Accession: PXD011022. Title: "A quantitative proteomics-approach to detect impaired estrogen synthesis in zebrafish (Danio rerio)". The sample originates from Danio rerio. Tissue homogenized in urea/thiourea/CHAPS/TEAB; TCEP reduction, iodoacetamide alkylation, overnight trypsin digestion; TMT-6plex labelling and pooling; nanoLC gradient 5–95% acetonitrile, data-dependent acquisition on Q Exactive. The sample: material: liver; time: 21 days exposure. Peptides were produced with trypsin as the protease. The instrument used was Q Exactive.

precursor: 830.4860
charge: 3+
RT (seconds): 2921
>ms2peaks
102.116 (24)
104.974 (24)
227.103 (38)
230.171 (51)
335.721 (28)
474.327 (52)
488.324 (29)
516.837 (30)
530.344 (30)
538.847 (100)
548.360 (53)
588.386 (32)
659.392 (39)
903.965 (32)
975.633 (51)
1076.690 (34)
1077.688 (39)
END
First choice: (+229.16)-K(+229.16)FAGLTVPEPVDTQTAK(+229.16) [90%]
Mass error: -5.9 ppm
Explained intensity: 72%
Protein match: ATP synthase subunit d, mitochondrial (atp5pd, Q6PC77)
Location: 73-89
Stretches of unproven order: K1-L5, P8-Q14, T15-K17
Fragment assignments:
ion	m/z
internal-PE	227.103
tag ion	230.171
b5^2	488.324
y3-H2O	530.344
b6^2	538.847
y3	548.360
b7^2	588.386
y4-NH3	659.392
b5	975.633
b6	1076.690
b6 iso1	1077.688